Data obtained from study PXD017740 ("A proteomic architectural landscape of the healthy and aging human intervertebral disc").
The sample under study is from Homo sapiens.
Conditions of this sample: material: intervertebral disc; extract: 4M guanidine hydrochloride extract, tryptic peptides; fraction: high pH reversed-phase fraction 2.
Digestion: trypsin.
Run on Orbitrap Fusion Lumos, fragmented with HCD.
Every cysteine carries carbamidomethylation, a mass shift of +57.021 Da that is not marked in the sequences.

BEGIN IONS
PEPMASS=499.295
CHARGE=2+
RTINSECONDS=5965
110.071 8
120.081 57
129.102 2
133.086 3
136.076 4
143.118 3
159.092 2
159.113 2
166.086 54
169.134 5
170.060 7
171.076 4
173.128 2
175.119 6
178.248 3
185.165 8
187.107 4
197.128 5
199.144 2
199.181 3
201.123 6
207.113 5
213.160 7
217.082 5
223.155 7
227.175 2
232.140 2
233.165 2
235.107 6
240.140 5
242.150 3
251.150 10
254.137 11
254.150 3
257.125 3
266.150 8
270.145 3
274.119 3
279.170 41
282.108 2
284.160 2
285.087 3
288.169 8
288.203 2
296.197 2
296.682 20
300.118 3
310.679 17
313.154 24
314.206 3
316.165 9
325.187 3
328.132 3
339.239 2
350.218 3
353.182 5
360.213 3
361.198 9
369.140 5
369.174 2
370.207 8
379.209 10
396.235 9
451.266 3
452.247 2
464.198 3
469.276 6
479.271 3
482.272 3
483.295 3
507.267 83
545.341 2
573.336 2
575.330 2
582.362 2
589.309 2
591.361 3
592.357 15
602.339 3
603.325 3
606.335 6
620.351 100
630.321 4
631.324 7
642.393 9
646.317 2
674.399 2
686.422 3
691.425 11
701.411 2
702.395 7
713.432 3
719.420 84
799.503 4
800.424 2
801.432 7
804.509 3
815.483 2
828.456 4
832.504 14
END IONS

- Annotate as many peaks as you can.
  166.086  y1
279.170  y2
251.150  b2
379.209  b3
507.267  b4
254.137  b4(2+)
620.351  b5
310.679  b5(2+)
719.420  b6
360.213  b6(2+)
832.504  b7
361.198  b3-H2O
602.339  b5-H2O
603.325  b5-NH3
701.411  b6-H2O
702.395  b6-NH3
815.483  b7-NH3
223.155  a2
479.271  a4
592.357  a5
691.425  a6
804.509  a7
185.165  internal IV-CO
213.160  internal IV
242.150  internal IQ
257.125  internal QQ
370.207  internal IQQ
469.276  internal QQIV
483.295  internal IQQI
110.071  imm. H
120.081  imm. F

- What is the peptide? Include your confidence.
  {"HIQQIVLF": "99%"}

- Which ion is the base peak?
  The ion at m/z 620.351 is b5, corresponding to the first 5 residues (HIQQI), charge 1+.

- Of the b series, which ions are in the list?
  b2, b3, b4, b5, b6 and b7.

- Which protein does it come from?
  Coiled-coil domain-containing protein 80 (CCDC80, Q76M96), residues 183 to 190.